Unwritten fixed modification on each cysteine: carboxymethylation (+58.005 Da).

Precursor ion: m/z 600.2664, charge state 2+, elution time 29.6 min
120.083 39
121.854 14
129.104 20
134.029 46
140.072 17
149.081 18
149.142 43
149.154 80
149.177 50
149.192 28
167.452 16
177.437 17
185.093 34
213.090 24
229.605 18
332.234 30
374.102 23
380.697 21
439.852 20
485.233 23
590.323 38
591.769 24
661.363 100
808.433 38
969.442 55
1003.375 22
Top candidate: ETCFAEEGKK (confidence 0.99)
Modified residues: only the fixed ones | Elemental formula: C50H78N12O20S | Calculated mass: 1198.5176 Da | Precursor mass error: +0.5 ppm | Backbone bonds with an ion: 5 of 9 | Source protein: Albumin (ALB, P02768) | Position in protein: 589-598 | Precursor neutral mass: 1198.518 Da
Fragment matches:
  120.083 imm. F
  129.104 y1-18
  213.090 b2-18
  332.234 y3
  485.233 y8(2+)
  590.323 y5
  661.363 y6
  808.433 y7
  969.442 y8

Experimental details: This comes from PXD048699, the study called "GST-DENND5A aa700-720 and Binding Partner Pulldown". Material from Rattus norvegicus was analysed. Peptides were generated by digestion with trypsin. The peptides were measured on Orbitrap Fusion.